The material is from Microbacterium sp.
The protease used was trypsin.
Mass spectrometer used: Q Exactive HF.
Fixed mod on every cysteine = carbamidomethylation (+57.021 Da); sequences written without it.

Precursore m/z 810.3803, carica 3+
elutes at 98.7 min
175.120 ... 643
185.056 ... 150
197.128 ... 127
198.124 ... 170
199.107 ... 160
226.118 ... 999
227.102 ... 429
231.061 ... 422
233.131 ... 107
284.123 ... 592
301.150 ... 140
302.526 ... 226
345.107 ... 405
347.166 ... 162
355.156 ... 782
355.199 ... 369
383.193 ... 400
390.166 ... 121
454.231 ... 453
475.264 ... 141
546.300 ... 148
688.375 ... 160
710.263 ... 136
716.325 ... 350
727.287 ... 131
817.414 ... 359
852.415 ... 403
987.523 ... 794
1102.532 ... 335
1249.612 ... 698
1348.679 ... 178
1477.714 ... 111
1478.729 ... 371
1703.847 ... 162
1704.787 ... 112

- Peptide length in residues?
  Number of residues: 23.

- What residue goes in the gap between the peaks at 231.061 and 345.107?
  The peaks are 114.046 apart, matching asparagine (N) with residue mass 114.043.

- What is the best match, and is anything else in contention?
  DDNPEGVPQEVFDGIEAAAKGDR - secure

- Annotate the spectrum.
  y1+	175.120
y3+	347.166
y4+	475.264
y5+	546.300
y7+	688.375
y8+	817.414
y10+	987.523
y11+	1102.532
y12+	1249.612
y13+	1348.679
y14+	1477.714
b2+	231.061
b3+	345.107
b7+	727.287
b7-NH3+	710.263
int VP	197.128
int PQ-CO	198.124
int PE-CO	199.107
int PQ	226.118
int PE	227.102
int PEG	284.123
int KGD	301.150
int PEGV	383.193
int VPQE	454.231
int PQEVFD	716.325

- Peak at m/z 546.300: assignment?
  Ion y5+ is the peak at m/z 546.300: the last 5 residues (AKGDR), charge 1+.